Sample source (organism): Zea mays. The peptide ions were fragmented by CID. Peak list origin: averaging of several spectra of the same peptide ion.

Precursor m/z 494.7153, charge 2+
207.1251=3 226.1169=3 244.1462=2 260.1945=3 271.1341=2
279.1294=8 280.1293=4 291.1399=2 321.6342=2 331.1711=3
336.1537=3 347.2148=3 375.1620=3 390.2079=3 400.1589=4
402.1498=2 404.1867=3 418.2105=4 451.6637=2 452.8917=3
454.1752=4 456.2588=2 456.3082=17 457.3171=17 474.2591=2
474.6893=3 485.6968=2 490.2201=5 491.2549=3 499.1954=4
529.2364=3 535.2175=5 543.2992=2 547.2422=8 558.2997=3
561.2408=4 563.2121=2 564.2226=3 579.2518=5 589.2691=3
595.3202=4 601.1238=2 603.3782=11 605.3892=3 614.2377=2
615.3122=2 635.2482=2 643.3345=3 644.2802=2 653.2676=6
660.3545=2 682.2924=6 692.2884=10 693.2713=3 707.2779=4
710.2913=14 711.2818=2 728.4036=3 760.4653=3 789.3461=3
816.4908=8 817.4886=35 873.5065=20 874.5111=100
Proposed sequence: MFYGPGGPY, almost certain
Mods: none; Formula: C48H61N9O12S; Theoretical neutral mass: 987.4160 Da; Bond coverage: 4 of 8; Order taken from the database: M1-Y3, P5-G6, P8-Y9
Peaks accounted for: 279.1294 -> y2, 336.1537 -> y3, 375.1620 -> y4-H2O, 485.6968 -> p-H2O^2, 490.2201 -> y5, 499.1954 -> b4, 547.2422 -> y6, 635.2482 -> b6-H2O, 653.2676 -> b6, 682.2924 -> a7, 692.2884 -> b7-H2O, 710.2913 -> b7, 789.3461 -> b8-H2O